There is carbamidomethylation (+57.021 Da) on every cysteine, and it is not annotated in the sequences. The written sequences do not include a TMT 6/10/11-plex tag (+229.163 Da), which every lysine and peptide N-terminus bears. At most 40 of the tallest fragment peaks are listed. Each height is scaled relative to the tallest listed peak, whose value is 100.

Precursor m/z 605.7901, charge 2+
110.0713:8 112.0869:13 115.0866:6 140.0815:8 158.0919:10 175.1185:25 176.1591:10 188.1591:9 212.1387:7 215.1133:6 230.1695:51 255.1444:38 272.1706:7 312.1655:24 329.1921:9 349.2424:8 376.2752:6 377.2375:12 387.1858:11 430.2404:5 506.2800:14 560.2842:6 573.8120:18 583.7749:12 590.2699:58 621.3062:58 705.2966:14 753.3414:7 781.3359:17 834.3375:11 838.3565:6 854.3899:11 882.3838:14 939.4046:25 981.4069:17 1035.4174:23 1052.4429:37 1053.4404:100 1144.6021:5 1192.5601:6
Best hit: FEDCTGPR [secure, 99%]
Modified residues: only the fixed ones
Molecular formula: C48[13C]4H80N13[15N]O17S
Precursor error: +0.4 ppm
Share of listed intensity explained: 59%
Backbone bonds with an ion: 7 of 7
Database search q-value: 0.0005
Taxon: Nematostella vectensis
Residues the ladder does not order: none
Ions assigned:
mz,ion
175.1185,y1
272.1706,y2
329.1921,y3
430.2404,y4
590.2699,y5
705.2966,y6
834.3375,y7
377.2375,b1
506.2800,b2
621.3062,b3
781.3359,b4
882.3838,b5
939.4046,b6
158.0919,y1-NH3
255.1444,y2-NH3
312.1655,y3-NH3
349.2424,a1
753.3414,a4
854.3899,a5
112.0869,imm. R-NH3
230.1695,whole tag

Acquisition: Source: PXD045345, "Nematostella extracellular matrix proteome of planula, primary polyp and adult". Organism of origin: Nematostella vectensis. The peptides come from proteins digested with trypsin. Instrument: Q Exactive.